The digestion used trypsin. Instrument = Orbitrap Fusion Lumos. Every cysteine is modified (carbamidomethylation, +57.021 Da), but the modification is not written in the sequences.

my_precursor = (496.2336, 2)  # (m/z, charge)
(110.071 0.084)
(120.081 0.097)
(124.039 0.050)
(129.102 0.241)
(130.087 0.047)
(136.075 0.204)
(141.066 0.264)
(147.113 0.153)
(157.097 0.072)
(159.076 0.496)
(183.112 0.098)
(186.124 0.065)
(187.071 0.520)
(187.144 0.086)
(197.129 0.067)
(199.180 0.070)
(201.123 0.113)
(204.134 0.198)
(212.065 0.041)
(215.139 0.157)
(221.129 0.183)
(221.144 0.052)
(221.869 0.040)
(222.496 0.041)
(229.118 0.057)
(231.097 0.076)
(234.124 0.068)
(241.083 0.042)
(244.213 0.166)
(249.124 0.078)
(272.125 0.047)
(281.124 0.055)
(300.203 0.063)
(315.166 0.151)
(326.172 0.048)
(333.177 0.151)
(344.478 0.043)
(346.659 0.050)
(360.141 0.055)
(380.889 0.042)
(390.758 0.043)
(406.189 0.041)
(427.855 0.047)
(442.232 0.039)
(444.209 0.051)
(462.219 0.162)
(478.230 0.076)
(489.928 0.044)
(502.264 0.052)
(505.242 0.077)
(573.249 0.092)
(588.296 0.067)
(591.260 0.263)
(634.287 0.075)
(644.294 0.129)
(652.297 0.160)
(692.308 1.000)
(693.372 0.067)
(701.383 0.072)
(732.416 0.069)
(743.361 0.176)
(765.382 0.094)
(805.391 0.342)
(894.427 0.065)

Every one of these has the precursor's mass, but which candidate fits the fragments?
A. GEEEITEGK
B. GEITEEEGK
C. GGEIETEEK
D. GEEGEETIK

Candidate B: GEITEEEGK.

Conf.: high
Annotated peaks: 129.102 is y1-H2O; 130.087 is y1-NH3; 147.113 is y1; 159.076 is a2; 186.124 is y2-H2O; 187.071 is b2; 187.144 is internal IT-CO; 197.129 is internal IT-H2O; 204.134 is y2; 215.139 is internal IT; 231.097 is internal TE; 315.166 is y3-H2O; 333.177 is y3; 346.659 is y6++; 360.141 is internal TEE; 444.209 is y4-H2O; 462.219 is y4; 573.249 is y5-H2O; 591.260 is y5; 692.308 is y6; 805.391 is y7